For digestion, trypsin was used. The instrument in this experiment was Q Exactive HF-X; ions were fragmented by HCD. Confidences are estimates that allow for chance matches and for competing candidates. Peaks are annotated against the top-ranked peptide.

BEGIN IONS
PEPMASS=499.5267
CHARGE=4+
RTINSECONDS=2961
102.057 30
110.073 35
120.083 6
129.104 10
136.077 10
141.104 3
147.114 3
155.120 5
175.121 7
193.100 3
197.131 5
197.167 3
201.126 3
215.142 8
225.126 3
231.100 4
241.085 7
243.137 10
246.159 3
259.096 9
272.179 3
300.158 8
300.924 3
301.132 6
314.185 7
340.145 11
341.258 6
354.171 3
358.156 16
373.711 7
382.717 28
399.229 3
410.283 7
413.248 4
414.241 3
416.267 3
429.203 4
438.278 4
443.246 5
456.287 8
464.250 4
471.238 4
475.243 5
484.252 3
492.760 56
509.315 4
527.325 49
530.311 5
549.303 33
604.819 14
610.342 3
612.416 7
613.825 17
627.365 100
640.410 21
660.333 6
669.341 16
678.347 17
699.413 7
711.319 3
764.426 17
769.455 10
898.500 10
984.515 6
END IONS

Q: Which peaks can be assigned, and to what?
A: immonium E (102.057); immonium H (110.073); immonium Y (136.077); y1 (175.121); int. IE-CO (215.142); int. IE-H2O (225.126); int. EE-CO (231.100); int. EE-H2O (241.085); int. IE (243.137); y2 (246.159); int. EE (259.096); int. LDA (300.158); int. YH (301.132); y6++ (314.185); b3 (341.258); int. GYH (358.156); y7++ (382.717); int. VLDA (399.229); int. LDAI (413.248); y4 (416.267); int. DAIE (429.203); b4-H2O (438.278); b4 (456.287); y8++ (464.250); int. LGYH (471.238); y9-NH3++ (484.252); y9++ (492.760); b5-H2O (509.315); b5 (527.325); y5 (530.311); y10++ (549.303); y11-H2O++ (604.819); y6-NH3 (610.342); a6 (612.416); y11++ (613.825); y6 (627.365); b6 (640.410); y12-H2O++ (669.341); y12++ (678.347); y7 (764.426); b7 (769.455); b8 (898.500); y9 (984.515)

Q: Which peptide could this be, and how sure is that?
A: KVLDAIEELGYHPNAVAR
Confidence: almost certain

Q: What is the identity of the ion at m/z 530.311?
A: m/z 530.311: y5, the last 5 residues (NAVAR), charge 1+.

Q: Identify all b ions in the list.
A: b3, b4, b5, b6, b7 and b8.

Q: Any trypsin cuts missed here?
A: Yes, 1: after K1.